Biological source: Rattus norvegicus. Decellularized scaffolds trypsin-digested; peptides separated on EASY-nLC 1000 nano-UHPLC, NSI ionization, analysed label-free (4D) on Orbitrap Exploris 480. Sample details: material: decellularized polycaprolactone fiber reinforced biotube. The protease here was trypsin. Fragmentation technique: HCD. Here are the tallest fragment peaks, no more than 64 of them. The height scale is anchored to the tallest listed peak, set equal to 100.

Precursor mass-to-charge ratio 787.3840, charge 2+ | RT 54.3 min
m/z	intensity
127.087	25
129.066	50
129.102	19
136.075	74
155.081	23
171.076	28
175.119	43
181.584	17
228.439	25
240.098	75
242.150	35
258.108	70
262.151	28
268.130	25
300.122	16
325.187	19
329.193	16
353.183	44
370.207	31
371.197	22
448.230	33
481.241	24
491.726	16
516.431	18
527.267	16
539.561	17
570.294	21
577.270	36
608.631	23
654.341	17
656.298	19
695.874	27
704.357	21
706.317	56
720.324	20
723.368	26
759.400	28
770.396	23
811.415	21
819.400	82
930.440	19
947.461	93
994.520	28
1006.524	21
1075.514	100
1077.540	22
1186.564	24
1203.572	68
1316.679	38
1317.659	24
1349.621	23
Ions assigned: 175.12 y1 | 262.15 y2 | 448.23 y3 | 577.27 y4 | 706.32 y5 | 819.40 y6 | 947.46 y7 | 1075.51 y8 | 1203.57 y9 | 1316.68 y10 | 258.11 b2 | 371.20 b3 | 930.44 y7-NH3 | 1186.56 y9-NH3 | 240.10 b2-H2O | 353.18 b3-H2O | 481.24 b4-H2O | 242.15 int(QL) | 370.21 int(QLQ)
Candidates, best first:
1. EQLQQQIEEWSR (confidence 99%)
Mods: none | Calculated mass: 1572.7532 Da | Share of listed intensity explained: 55% | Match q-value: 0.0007 | Source protein: MIA SH3 domain ER export factor 3 (Mia3, A0ABK0LMS4) | Location: 1427-1438 | Organism: Rattus norvegicus | Measured neutral mass: 1572.753 Da | Residues the ladder does not order: E1-Q2